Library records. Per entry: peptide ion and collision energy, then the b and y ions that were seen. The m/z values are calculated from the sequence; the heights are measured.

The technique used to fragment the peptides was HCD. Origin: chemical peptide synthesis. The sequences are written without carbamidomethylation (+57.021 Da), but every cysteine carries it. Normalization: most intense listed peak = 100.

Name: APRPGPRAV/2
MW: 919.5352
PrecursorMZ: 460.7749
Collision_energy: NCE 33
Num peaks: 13
118.086 5 y1
169.097 5 b2
189.123 7 y2
298.679 6 y6++
325.198 20 b3
366.717 25 b7++
376.730 9 y7++
402.235 5 b8++
425.256 11 y8++
442.277 3 y4
479.272 9 b5
499.299 5 y5
596.352 100 y6

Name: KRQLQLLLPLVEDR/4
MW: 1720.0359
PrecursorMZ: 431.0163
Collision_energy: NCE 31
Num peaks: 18
175.119 44 y1
176.120 2 b4+++
259.632 7 y4++
290.146 30 y2
364.701 7 y6++
384.248 15 b6++
419.188 92 y3
440.790 70 b7++
497.332 100 b8++
516.315 3 b13+++
518.257 68 y4
545.858 51 b9++
602.400 12 b10++
631.341 13 y5
728.394 11 y6
767.489 6 b6
880.573 7 b7
993.657 6 b8

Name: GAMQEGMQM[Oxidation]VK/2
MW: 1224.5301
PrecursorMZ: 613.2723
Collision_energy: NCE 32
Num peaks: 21
129.066 8 b2
147.113 26 y1
246.181 12 y2
260.106 83 b3
326.661 1 y5++
355.172 3 y6++
388.165 9 b4
393.217 28 y3
419.694 1 y7++
483.723 6 y8++
517.208 6 b5
521.275 24 y4
549.243 6 y9++
574.229 2 b6
584.762 7 y10++
652.316 13 y5
705.269 4 b7
709.337 100 y6
838.380 95 y7
966.438 26 y8
1097.479 6 y9

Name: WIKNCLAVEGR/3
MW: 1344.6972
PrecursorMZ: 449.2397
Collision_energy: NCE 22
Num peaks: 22
230.629 9 y4++
232.140 13 y2
266.148 4 y5++
300.171 6 b2
351.673 14 b5++
361.183 33 y3
402.705 1 y7++
408.215 14 b6++
443.734 10 b7++
459.727 5 y8++
460.251 62 y4
493.268 1 b8++
523.774 43 y9++
531.289 100 y5
542.309 3 b4
580.316 29 y10++
644.373 5 y6
702.339 17 b5
804.403 1 y7
815.423 5 b6
886.460 7 b7
918.446 4 y8

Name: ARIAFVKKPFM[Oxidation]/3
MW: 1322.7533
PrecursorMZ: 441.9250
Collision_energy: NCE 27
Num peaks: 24
166.053 31 y1
206.637 1 b4++
228.146 3 b2
280.171 3 b5++
313.122 6 y2
333.686 9 y5++
341.230 5 b3
383.220 9 y6++
410.174 31 y3
412.267 39 b4
456.754 4 y7++
457.800 9 b8++
492.273 2 y8++
506.327 5 b9++
538.269 28 y4
548.815 3 y9++
559.335 100 b5
579.861 45 b10++
658.404 32 b6
666.364 54 y5
765.433 11 y6
786.498 12 b7
912.501 2 y7
914.593 6 b8

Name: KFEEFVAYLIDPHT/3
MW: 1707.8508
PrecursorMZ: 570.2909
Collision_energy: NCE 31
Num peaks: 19
120.066 4 y1
257.124 18 y2
276.171 1 b2
291.648 2 y5++
348.190 5 y6++
354.177 100 y3
390.700 3 b6++
426.219 2 b7++
469.204 17 y4
534.256 6 b4
582.288 39 y5
681.324 28 b5
695.372 28 y6
780.393 24 b6
851.430 47 b7
858.436 15 y7
929.473 6 y8
1014.493 25 b8
1127.577 5 b9

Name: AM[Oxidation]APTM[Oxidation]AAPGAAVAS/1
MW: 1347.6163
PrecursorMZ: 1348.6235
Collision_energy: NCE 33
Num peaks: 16
177.087 2 y2
219.080 21 b2
290.117 30 b3
347.193 1 y4
387.170 4 b4
488.217 97 b5
572.304 100 y7
635.253 18 b6
643.341 11 y8
706.290 39 b7
777.327 31 b8
931.401 3 b10
1002.438 3 b11
1059.514 3 y12
1073.475 3 b12
1172.544 2 b13

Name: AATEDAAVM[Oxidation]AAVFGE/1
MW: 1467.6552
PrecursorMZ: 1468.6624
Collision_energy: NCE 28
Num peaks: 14
352.150 5 y3
451.219 4 y4
488.199 14 b5
559.236 23 b6
593.293 8 y6
630.273 60 b7
729.341 73 b8
740.328 23 y7
839.397 7 y8
876.377 76 b9
947.414 85 b10
1018.451 100 b11
1117.519 48 b12
1264.588 15 b13

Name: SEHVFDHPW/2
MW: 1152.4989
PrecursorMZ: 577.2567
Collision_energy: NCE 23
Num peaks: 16
205.097 5 y1
217.082 5 b2
302.150 99 y2
354.141 31 b3
426.685 6 b7++
439.209 5 y3
453.209 24 b4
469.219 100 y7++
475.212 7 b8++
533.741 5 y8++
600.278 5 b5
701.304 26 y5
715.305 9 b6
800.373 20 y6
852.363 38 b7
937.432 7 y7

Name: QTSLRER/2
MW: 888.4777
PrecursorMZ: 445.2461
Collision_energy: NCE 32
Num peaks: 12
175.119 100 y1
230.114 10 b2
287.177 7 y4++
304.162 30 y2
330.693 12 y5++
358.190 6 b6++
381.217 11 y6++
573.347 3 y4
586.331 14 b5
660.379 20 y5
715.373 24 b6
761.426 20 y6

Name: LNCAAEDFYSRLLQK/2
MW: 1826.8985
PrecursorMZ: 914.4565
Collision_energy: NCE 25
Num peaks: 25
147.113 39 y1
228.134 27 b2
275.171 83 y2
388.165 43 b3
388.255 37 y3
459.202 25 b4
501.340 27 y4
530.239 23 b5
657.441 10 y5
659.282 19 b6
664.290 25 b11++
720.832 22 b12++
744.473 31 y6
774.309 48 b7
777.375 23 b13++
800.893 100 y13++
841.404 42 b14++
857.914 42 y14++
907.536 39 y7
1054.604 91 y8
1169.631 58 y9
1298.674 43 y10
1327.574 17 b11
1369.711 39 y11
1553.742 42 b13

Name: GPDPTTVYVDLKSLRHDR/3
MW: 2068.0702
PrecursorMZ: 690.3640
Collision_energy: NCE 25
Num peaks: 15
155.081 13 b2
175.119 14 y1
270.108 39 b3
468.209 2 b5
512.804 10 y8++
569.257 3 b6
619.852 6 y10++
668.325 3 b7
701.383 29 y11++
750.918 16 y12++
801.442 22 y13++
851.965 18 y14++
900.492 100 y15++
947.987 4 b17++
958.005 37 y16++

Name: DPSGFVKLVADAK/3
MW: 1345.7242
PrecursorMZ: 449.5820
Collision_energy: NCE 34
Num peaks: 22
147.113 33 y1
213.087 19 b2
218.150 100 y2
252.145 1 y5++
300.119 6 b3
308.687 2 y6++
333.177 12 y3
357.140 3 b4
372.734 10 y7++
404.214 43 y4
422.269 7 y8++
495.803 6 y9++
503.282 42 y5
504.209 9 b5
507.785 6 b10++
524.313 15 y10++
567.830 44 y11++
603.277 7 b6
616.366 49 y6
744.461 21 y7
843.530 8 y8
1014.562 2 b10